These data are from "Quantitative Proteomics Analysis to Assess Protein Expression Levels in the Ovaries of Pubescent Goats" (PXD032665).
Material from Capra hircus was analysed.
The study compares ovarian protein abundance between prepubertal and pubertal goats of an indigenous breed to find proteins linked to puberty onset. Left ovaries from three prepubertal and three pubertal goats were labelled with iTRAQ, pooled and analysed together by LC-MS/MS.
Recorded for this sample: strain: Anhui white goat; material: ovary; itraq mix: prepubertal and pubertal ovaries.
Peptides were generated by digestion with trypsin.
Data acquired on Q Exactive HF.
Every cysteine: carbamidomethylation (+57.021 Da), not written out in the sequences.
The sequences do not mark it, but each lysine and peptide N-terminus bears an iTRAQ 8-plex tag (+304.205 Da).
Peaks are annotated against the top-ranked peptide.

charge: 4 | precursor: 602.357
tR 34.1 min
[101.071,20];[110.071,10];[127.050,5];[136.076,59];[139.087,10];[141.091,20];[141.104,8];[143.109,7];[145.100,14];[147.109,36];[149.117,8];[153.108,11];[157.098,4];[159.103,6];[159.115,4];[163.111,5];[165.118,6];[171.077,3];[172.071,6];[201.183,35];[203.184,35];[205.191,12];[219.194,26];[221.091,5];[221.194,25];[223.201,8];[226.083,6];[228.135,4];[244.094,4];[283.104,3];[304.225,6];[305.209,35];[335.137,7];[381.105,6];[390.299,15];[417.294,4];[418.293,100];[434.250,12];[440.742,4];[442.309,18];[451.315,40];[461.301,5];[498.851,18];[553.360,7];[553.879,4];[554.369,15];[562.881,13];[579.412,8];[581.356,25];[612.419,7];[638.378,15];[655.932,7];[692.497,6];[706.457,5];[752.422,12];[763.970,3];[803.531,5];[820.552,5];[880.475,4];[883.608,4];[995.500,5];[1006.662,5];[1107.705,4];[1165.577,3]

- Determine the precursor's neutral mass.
  Taking the proton mass 1.00728 off the m/z and then multiplying by 4 gives 2405.399 Da.

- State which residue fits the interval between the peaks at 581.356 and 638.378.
  The two peaks differ by 57.022; this matches glycine (G), residue mass 57.021.

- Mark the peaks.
  101.071 -> imm. Q | 136.076 -> imm. Y | 172.071 -> internal GN | 221.091 -> internal YG | 228.135 -> internal VQ | 305.209 -> intact tag | 390.299 -> a1+ | 418.293 -> b1+ | 442.309 -> y2++ | 451.315 -> y1+ | 498.851 -> y3++ | 553.360 -> a2+ | 554.369 -> y4-NH3++ | 562.881 -> y4++ | 581.356 -> b2+ | 612.419 -> y5++ | 638.378 -> b3+ | 655.932 -> y6++ | 706.457 -> y7++ | 752.422 -> b4+ | 763.970 -> y8++ | 880.475 -> b5+ | 883.608 -> y2+ | 995.500 -> b6+ | 1165.577 -> b8-H2O+

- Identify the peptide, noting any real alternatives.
  IYGNQDTSVQLKK, 99%